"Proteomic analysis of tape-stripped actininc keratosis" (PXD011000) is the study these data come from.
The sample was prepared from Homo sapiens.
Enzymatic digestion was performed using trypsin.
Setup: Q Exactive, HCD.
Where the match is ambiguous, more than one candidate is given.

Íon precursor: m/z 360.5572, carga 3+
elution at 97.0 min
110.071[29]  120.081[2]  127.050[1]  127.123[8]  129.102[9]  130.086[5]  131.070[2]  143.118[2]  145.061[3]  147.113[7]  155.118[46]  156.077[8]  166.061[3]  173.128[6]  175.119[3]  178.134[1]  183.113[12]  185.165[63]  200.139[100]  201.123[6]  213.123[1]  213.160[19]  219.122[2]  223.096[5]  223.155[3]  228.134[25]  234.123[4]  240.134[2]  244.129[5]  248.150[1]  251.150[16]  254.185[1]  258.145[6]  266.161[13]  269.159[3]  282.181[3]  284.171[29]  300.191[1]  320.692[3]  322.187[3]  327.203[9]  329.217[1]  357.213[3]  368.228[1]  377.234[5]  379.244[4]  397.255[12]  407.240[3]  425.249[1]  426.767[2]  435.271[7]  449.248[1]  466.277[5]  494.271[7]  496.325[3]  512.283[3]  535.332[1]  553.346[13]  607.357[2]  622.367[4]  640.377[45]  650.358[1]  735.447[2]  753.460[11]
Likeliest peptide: [Carbamidomethyl]-GLVLSGVLHK
Estimated probability: 70%
Lower-ranked matches: n/a
Observed mass: 1078.650 Da
Peaks accounted for: 147.113 y(1) | 284.171 y(2) | 397.255 y(3) | 496.325 y(4) | 553.346 y(5) | 640.377 y(6) | 320.692 y(6)^2 | 753.460 y(7) | 377.234 y(7)^2 | 426.767 y(8)^2 | 228.134 b(2) | 327.203 b(3) | 129.102 y(1)-H2O | 130.086 y(1)-NH3 | 266.161 y(2)-H2O | 379.244 y(3)-H2O | 622.367 y(6)-H2O | 735.447 y(7)-H2O | 368.228 y(7)-H2O^2 | 200.139 a(2) | 127.050 int(SG-H2O) | 145.061 int(SG) | 173.128 int(LS-CO) | 183.113 int(LS-H2O) | 185.165 int(LV-CO) | 201.123 int(LS) | 213.160 int(LV) | 223.155 int(LH-CO) | 240.134 int(LSG-H2O) | 244.129 int(SGV) | 251.150 int(LH) | 258.145 int(LSG) | 282.181 int(VLS-H2O) | 300.191 int(VLS) | 357.213 int(VLSG) | 407.240 int(GVLH) | 110.071 H immonium